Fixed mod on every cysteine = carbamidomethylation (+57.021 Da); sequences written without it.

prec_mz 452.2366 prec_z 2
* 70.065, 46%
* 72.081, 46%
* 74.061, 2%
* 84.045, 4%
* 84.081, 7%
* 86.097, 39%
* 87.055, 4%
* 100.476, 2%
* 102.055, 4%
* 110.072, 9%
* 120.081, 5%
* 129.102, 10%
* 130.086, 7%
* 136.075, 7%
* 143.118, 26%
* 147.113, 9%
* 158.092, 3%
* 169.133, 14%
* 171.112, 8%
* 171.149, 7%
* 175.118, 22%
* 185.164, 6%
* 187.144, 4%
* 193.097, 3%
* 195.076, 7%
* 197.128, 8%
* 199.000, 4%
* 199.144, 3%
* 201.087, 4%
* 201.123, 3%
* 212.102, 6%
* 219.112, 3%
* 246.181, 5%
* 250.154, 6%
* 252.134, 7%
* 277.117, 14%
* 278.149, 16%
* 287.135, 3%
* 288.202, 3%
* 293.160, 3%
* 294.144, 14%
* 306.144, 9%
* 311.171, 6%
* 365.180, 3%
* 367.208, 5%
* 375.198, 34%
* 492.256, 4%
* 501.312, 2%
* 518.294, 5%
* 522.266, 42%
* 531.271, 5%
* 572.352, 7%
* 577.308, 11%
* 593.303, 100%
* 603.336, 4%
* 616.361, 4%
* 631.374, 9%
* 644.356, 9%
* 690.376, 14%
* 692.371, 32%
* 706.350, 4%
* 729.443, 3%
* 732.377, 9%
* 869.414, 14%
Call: NPVAFAER
Chance of being right: 99%
Mods: none; Monoisotopic mass: 902.4610 Da; Intensity explained: 60%; Bonds covered: 5 of 7; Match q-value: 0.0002; Neutral mass: 902.459 Da; Order not shown by the fragments: N1-P2, A6-E7
Matched peaks: 175.118 y1, 375.198 y3, 522.266 y4, 593.303 y5, 692.371 y6, 212.102 b2, 311.171 b3, 158.092 y1-NH3, 287.135 y2-NH3, 195.076 b2-NH3, 293.160 b3-H2O, 294.144 b3-NH3, 365.180 b4-NH3, 87.055 a1, 143.118 int VA-CO, 169.133 int PV-CO, 171.112 int VA, 197.128 int PV, 201.087 int AE, 219.112 int AF, 70.065 immonium P, 72.081 immonium V, 84.045 immonium E-H2O, 102.055 immonium E, 120.081 immonium F

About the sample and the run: Species of origin: Schistosoma mansoni. Sample details: material: esophageal fragment of adult worm; time: adult, 45 days after mouse infection. The digestion used trypsin. MS/MS acquired on Q Exactive HF.